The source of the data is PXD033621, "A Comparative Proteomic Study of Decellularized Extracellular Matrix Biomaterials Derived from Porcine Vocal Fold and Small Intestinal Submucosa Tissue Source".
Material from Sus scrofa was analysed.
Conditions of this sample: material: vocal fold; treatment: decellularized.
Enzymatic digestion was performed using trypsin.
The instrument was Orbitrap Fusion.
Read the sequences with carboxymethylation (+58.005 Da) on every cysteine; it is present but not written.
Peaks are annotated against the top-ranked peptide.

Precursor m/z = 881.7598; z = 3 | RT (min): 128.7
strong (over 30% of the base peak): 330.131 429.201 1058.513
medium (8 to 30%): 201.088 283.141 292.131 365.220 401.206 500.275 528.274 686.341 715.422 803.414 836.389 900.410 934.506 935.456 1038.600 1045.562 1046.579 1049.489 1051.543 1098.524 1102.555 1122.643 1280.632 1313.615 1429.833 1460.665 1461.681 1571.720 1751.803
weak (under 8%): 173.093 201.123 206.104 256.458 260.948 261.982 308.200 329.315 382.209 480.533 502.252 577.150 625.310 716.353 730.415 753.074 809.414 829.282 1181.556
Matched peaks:
y7 836.389
y8 +V 935.456
y9 +Y 1098.524
y11 +SQ 1313.615
y14 +YQF 1751.803
y18(2+) 1058.513
b2 +AE 201.088
b3 +E 330.131
b4 +V 429.201
b5 +V 528.274
y4-17(2+) 201.123
y13-17 1571.720
a2 173.093
a4 401.206
a5 500.275
int YQ 292.131
int VPPA 365.220
Peptide: AEEVVPPAVYQFSQYVCEQTGLK (confidence 0.99)
Molecular formula: C119H179N27O39S
Mass error: +0.1 ppm
Matched intensity: 57%
Backbone bonds with an ion: 9 of 22